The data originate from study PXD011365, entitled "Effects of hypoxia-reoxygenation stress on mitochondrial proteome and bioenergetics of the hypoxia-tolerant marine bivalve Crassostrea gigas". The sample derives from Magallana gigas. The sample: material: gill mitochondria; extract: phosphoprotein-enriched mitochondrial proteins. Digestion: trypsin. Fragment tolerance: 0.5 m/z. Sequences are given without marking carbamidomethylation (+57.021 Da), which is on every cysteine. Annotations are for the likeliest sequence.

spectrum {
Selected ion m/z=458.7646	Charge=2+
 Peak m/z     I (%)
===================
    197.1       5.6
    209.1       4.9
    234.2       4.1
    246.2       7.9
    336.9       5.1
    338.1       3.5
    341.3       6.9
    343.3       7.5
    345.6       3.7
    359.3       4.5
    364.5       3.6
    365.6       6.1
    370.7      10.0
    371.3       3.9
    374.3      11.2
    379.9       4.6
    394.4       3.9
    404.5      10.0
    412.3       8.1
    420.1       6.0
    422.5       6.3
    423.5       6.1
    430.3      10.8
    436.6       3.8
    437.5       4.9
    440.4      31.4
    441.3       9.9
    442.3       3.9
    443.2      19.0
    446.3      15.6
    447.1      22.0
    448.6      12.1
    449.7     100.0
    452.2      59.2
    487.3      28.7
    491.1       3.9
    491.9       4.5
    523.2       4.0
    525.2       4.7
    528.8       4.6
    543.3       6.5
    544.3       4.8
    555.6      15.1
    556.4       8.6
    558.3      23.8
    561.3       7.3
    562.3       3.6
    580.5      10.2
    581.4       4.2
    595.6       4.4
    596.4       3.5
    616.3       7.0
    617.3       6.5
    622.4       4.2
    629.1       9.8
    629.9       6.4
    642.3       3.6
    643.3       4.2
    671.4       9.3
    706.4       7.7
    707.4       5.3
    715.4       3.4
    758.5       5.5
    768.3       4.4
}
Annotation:
374.3: y3 +QAR
487.3: y4 +L
558.3: y5 +A
758.5: y7 +SL
359.3: b4
430.3: b5 +A
543.3: b6 +L
341.3: b4-H2O
412.3: b5-H2O
525.2: b6-H2O
671.4: y6 or b7
449.7: precursor-H2O 2+
Top candidate: TGSLALQAR
Certainty: high, 99%
Lower-ranked matches: -
Modified residues: none
Molecular formula: C38H69N13O13
Theoretical neutral mass: 915.5138 Da
Matched intensity: 34%